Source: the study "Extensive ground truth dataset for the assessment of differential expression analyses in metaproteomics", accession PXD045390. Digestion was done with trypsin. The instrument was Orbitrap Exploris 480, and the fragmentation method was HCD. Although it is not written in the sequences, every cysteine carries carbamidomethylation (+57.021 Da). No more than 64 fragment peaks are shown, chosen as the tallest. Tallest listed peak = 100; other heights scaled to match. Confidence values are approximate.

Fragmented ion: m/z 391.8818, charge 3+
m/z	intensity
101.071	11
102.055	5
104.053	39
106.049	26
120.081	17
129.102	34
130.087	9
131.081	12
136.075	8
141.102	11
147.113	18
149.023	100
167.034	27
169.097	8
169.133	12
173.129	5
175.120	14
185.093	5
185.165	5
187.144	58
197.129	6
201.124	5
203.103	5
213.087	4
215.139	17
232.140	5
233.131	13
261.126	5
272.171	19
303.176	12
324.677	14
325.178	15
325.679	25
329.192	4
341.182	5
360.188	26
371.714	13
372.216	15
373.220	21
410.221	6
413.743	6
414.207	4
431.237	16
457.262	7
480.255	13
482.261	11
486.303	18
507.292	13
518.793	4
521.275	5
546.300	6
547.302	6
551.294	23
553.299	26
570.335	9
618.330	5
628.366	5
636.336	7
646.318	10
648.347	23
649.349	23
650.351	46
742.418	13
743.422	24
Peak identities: 175.120 y1; 272.171 y2; 373.220 y3; 486.303 y4; 413.743 y7 2+; 457.262 y8 2+; 261.126 b2; 197.129 b2-CH4SO; 233.131 a2; 104.053 immonium M
Interpretation: M(ox)LSPDKLTPR (probable)
Chemical formula: C50H88N14O16S
Error: +1.0 ppm
Bond coverage: 6 of 9
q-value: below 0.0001